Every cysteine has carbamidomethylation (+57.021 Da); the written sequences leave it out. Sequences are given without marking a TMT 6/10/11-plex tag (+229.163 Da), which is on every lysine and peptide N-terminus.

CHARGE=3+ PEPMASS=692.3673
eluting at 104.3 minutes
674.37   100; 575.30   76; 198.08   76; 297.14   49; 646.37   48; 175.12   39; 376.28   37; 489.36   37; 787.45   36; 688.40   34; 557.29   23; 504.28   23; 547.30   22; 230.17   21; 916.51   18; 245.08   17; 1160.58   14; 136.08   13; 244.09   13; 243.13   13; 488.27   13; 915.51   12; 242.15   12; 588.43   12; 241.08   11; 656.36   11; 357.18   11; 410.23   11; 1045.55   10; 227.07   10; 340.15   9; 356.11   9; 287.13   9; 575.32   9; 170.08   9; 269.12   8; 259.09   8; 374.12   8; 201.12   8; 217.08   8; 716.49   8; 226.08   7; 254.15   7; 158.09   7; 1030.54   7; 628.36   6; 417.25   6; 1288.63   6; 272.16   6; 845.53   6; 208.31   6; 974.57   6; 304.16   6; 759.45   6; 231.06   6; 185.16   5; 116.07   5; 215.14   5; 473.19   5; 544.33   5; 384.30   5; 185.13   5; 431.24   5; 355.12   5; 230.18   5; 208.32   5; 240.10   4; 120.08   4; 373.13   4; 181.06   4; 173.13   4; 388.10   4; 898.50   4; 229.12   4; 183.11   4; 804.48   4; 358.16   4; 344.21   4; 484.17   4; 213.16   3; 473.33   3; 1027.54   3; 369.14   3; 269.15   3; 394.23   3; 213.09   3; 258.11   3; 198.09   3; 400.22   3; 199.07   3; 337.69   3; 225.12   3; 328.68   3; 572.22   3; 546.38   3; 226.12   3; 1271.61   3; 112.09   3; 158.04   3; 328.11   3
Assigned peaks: 112.09 = imm(R-NH3), 158.09 = y1-NH3, 173.13 = internal-SL-CO, 175.12 = y1, 183.11 = internal-SL-H2O, 185.13 = internal-LA, 185.16 = internal-VL-CO, 201.12 = internal-SL, 213.16 = internal-VL, 215.14 = internal-LE-CO, 217.08 = internal-DE-CO, 225.12 = internal-LE-H2O, 227.07 = internal-DE-H2O, 229.12 = internal-EV, 230.17 = tag ion, 241.08 = internal-EE-H2O, 242.15 = internal-LQ, 243.13 = internal-LE, 244.09 = internal-QD, 245.08 = internal-DE, 254.15 = internal-LAS-H2O, 259.09 = internal-EE, 272.16 = internal-LAS, 287.13 = y2-NH3, 304.16 = y2, 340.15 = internal-EEV-H2O, 344.21 = b2, 355.12 = internal-QDE-H2O, 356.11 = internal-DEE-H2O, 357.18 = internal-LQD, 358.16 = internal-EEV, 373.13 = internal-QDE, 374.12 = internal-DEE, 400.22 = y3-NH3, 417.25 = y3, 431.24 = b3, 473.19 = internal-DEEV, 488.27 = b4, 504.28 = y4, 547.30 = a5, 557.29 = b5-H2O, 575.30 = b5, 575.32 = y5, 646.37 = a6, 656.36 = b6-H2O, 674.37 = b6, 688.40 = y6, 759.45 = a7, 787.45 = b7, 915.51 = b8, 916.51 = y8, 1027.54 = y9-H2O, 1030.54 = b9, 1045.55 = y9, 1160.58 = y10, 1288.63 = b11
Sequence: GGSGSVLQDEEVLASLER (0.99)
Modified residues: only the fixed ones; Theoretical neutral mass: 2074.0745 Da; Mass error: +2.7 ppm; Bond coverage: 16 of 17; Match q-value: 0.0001; Species: Homo sapiens; Residues whose order the peaks leave open: G1-G2

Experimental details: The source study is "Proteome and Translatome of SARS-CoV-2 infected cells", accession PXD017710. Species: Homo sapiens. Sample conditions: run type: fraction series; material: cells; fraction: 1. Enzymatic digestion was performed using trypsin. Recorded with HCD fragmentation (instrument: Q Exactive HF).